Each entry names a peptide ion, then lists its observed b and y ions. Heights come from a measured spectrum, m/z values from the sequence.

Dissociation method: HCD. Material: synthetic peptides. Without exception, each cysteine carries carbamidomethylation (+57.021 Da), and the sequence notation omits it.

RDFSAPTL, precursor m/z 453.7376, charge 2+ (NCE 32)
132.102/0.15 [y1]
233.150/0.06 [y2]
253.622/0.01 [b4(2+)]
272.135/0.03 [b2]
330.202/0.10 [y3]
337.666/0.01 [b6(2+)]
388.190/0.01 [b7(2+)]
401.239/0.01 [y4]
419.204/0.02 [b3]
506.236/0.17 [b4]
577.273/1.00 [b5]
674.326/0.01 [b6]
775.373/0.10 [b7]

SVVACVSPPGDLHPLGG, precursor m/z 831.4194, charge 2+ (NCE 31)
187.108/0.21 [b2]
286.176/0.29 [b3]
343.198/0.10 [y4]
357.213/0.17 [b4]
480.251/0.15 [y10(2+)]
480.257/0.15 [y5]
517.244/0.12 [b5]
523.767/0.01 [y11(2+)]
593.341/0.10 [y6]
616.312/0.04 [b6]
653.316/0.01 [y13(2+)]
703.344/0.04 [b7]
708.367/0.02 [y7]
765.389/0.06 [y8]
765.393/0.06 [b15(2+)]
862.442/0.15 [y9]
959.495/1.00 [y10]
1046.526/0.64 [y11]
1145.595/0.16 [y12]
1305.626/0.12 [y13]
1319.641/0.01 [b13]
1376.663/0.08 [y14]
1475.731/0.01 [y15]

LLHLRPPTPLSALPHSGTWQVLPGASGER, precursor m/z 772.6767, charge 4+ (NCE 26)
175.119/0.02 [y1]
227.175/0.03 [b2]
337.167/0.29 [y7(2+)]
364.234/0.06 [b3]
393.709/0.05 [y8(2+)]
448.215/0.01 [y4]
464.790/0.03 [b8(2+)]
477.318/0.01 [b4]
513.316/0.01 [b9(2+)]
519.252/0.02 [y5]
548.663/0.01 [b15(3+)]
569.858/0.02 [b10(2+)]
576.274/0.07 [y6]
596.681/0.01 [b17(3+)]
613.374/0.02 [b11(2+)]
630.363/0.03 [b18(3+)]
633.419/0.02 [b5]
648.893/0.02 [b12(2+)]
673.326/1.00 [y7]
688.360/0.01 [y20(3+)]
692.390/0.03 [b19(3+)]
705.435/0.04 [b13(2+)]
722.863/0.01 [y14(2+)]
735.076/0.33 [b20(3+)]
753.961/0.01 [b14(2+)]
754.394/0.02 [y22(3+)]
768.099/0.21 [b21(3+)]
786.410/0.16 [y8]
805.794/0.04 [b22(3+)]
819.096/0.01 [y24(3+)]
822.491/0.01 [b15(2+)]
839.918/0.04 [y16(2+)]
871.130/0.02 [y25(3+)]
885.479/0.10 [y9]
896.460/0.01 [y17(2+)]
908.824/0.05 [y26(3+)]
928.573/0.02 [b8]
931.979/0.01 [y18(2+)]
945.041/0.01 [b18(2+)]
954.510/0.06 [y27(3+)]
975.495/0.02 [y19(2+)]
1013.537/0.04 [y10]
1038.081/0.05 [b19(2+)]
1080.563/0.02 [y21(2+)]
1102.110/0.13 [b20(2+)]
1131.087/0.01 [y22(2+)]
1151.645/0.15 [b21(2+)]
1199.617/0.02 [y11]
1208.187/0.06 [b22(2+)]
1357.686/0.01 [y13]
1409.863/0.01 [b13]
1444.718/0.01 [y14]

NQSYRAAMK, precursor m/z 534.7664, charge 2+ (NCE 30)
147.113/0.76 [y1]
243.109/0.50 [b2]
278.153/0.28 [y2]
413.716/0.08 [y7(2+)]
477.745/0.44 [y8(2+)]
791.379/0.33 [b7]
826.424/1.00 [y7]
922.420/0.56 [b8]
954.483/0.12 [y8]

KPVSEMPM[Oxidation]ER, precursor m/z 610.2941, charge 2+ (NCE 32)
175.119/0.14 [y1]
226.155/0.28 [b2]
304.162/0.03 [y2]
325.223/0.25 [b3]
412.255/0.05 [b4]
541.298/0.08 [b5]
546.247/0.74 [y9(2+)]
548.250/0.29 [y4]
672.339/0.10 [b6]
679.290/0.27 [y5]
808.333/0.19 [y6]
895.365/1.00 [y7]
994.433/0.48 [y8]
1045.469/0.04 [b9]
1091.486/0.81 [y9]

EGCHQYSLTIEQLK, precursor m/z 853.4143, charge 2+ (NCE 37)
147.113/1.00 [y1]
260.197/0.79 [y2]
347.102/0.30 [b3]
388.255/0.35 [y3]
484.161/0.55 [b4]
517.298/0.65 [y4]
538.727/0.19 [b9(2+)]
612.219/0.95 [b5]
630.382/0.28 [y5]
680.367/0.12 [y11(2+)]
731.430/0.28 [y6]
775.283/0.54 [b6]
844.514/0.16 [y7]
862.315/0.38 [b7]
931.546/0.26 [y8]
975.399/0.33 [b8]
1076.447/0.42 [b9]
1094.609/0.37 [y9]
1189.531/0.15 [b10]
1222.668/0.14 [y10]
1318.573/0.18 [b11]

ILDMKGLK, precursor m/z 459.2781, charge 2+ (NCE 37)
147.113/0.25 [y1]
227.175/0.12 [b2]
260.197/0.09 [y2]
288.681/0.02 [y5(2+)]
317.218/0.66 [y3]
342.202/0.09 [b3]
346.194/0.02 [y6(2+)]
402.736/0.07 [y7(2+)]
445.313/0.30 [y4]
576.354/0.46 [y5]
658.359/0.14 [b6]
691.381/1.00 [y6]
804.465/0.63 [y7]

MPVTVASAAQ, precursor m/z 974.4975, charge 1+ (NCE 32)
147.076/0.29 [y1]
218.114/0.25 [y2]
229.101/0.19 [b2]
328.169/1.00 [b3]
376.183/0.11 [y4]
429.217/0.89 [b4]
447.220/0.16 [y5]
528.285/0.50 [b5]
599.322/0.47 [b6]
686.354/0.16 [b7]
757.391/0.11 [b8]

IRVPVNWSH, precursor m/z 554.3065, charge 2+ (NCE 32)
156.077/1.00 [y1]
243.109/0.21 [y2]
270.192/0.05 [b2]
340.216/0.02 [b6(2+)]
369.261/0.04 [b3]
429.188/0.04 [y3]
497.764/0.01 [y8(2+)]
543.231/0.03 [y4]
565.382/0.08 [b5]
679.425/0.25 [b6]
739.352/0.05 [y6]
865.504/0.13 [b7]
952.536/0.33 [b8]

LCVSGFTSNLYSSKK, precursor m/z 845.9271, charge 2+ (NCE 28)
147.113/0.05 [y1]
274.122/1.00 [b2]
275.208/0.04 [y2]
362.240/0.06 [y3]
373.190/0.27 [b3]
449.272/0.21 [y4]
460.222/0.12 [b4]
517.244/0.03 [b5]
612.335/0.13 [y5]
616.320/0.03 [y11(2+)]
659.836/0.14 [y12(2+)]
664.312/0.05 [b6]
709.370/0.37 [y13(2+)]
725.419/0.04 [y6]
765.360/0.02 [b7]
789.385/0.38 [y14(2+)]
839.462/0.07 [y7]
926.494/0.22 [y8]
1027.542/0.42 [y9]
1079.519/0.03 [b10]
1174.610/0.19 [y10]
1231.632/0.42 [y11]
1242.582/0.02 [b11]
1318.664/0.95 [y12]
1329.614/0.01 [b12]
1417.732/0.62 [y13]
1577.763/0.02 [y14]